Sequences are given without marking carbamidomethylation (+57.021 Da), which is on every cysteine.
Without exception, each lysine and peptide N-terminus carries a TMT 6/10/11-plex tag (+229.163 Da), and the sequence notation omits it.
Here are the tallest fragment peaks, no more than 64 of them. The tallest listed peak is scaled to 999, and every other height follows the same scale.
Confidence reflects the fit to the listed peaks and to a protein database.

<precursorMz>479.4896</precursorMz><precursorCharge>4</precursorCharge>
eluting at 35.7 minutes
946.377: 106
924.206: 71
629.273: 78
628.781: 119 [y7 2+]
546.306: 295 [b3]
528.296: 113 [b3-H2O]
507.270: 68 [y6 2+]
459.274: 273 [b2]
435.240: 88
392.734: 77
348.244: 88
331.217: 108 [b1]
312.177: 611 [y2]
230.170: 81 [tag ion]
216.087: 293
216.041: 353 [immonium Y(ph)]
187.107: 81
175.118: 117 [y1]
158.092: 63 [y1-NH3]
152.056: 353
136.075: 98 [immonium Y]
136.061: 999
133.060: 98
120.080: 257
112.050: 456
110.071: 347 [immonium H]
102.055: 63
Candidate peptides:
* TQSIY(ph)DDKNHR | secure, 99%
Elemental formula: C73[13C]8H130N21[15N]2O28P
Precursor error: -5.7 ppm
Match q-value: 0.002
Observed mass: 1913.929 Da

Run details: This one is from Mus musculus. Conditions of this sample: method: TMT labelled, phosphopeptide enrichment, LC-MS/MS; extract: phosphotyrosine enrichment. The proteins were cleaved with trypsin. Method used for fragmentation: HCD.